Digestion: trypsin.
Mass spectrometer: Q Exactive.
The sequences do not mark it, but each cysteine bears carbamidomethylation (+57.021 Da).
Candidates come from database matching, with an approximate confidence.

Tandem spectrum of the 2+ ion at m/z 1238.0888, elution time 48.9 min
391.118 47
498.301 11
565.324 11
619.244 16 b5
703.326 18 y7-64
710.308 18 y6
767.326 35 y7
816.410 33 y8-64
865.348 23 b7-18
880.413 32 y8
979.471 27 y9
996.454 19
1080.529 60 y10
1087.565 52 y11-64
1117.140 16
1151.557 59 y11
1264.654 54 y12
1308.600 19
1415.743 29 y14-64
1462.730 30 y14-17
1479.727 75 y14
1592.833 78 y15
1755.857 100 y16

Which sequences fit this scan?
1. DQM[Oxidation]IDTYLNTLATVLGSM[Oxidation]EEAK, 99%

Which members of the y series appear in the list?
y6, y7, y8, y9, y10, y11, y12, y14, y15 and y16.

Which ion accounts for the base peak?
The peak at m/z 1755.857 is assigned to y16, which represents the last 16 residues (YLNTLATVLGSMEEAK), charge 1+.

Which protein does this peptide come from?
Multiple organellar RNA editing factor 9, chloroplastic (MORF9, Q9LPZ1), residues 105 to 126; the same sequence is also encoded elsewhere (other genes: 1).

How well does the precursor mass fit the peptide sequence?
Against the calculated m/z of 1238.0851, the error is +3.0 ppm.